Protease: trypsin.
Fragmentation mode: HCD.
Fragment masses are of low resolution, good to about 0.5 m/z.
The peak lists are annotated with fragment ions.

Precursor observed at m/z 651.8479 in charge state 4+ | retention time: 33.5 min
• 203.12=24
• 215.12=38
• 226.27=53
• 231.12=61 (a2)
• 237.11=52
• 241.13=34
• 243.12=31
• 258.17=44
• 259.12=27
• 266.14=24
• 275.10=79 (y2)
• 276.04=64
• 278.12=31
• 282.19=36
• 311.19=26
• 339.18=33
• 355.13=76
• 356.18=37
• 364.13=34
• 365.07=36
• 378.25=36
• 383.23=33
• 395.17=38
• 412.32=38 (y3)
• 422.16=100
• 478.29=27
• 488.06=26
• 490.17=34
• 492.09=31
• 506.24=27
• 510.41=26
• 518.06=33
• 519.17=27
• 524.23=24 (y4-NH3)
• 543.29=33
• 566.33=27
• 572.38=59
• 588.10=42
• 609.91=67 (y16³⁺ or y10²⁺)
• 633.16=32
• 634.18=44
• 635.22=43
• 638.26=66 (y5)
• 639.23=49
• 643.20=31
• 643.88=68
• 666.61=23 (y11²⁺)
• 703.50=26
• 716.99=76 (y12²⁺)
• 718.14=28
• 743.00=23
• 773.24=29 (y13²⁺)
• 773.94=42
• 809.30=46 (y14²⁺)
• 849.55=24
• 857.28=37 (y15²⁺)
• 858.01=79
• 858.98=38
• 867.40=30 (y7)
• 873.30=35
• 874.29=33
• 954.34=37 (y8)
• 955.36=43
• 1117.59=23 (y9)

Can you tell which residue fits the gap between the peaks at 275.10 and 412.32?
The spacing comes out at 137.22. That corresponds to histidine (H), residue mass 137.06.

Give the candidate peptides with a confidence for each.
EENYNKLPAITLTYSTKPEHKK
Probability: 99%

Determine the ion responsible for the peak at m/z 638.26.
m/z 638.26 represents y5, namely the last 5 residues (PEHKK), charge 1+.

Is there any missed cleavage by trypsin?
Yes; the enzyme missed 2, after K6 and K21.

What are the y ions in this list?
y2, y3, y5, y7, y8, y9, y11, y12, y13, y14 and y15.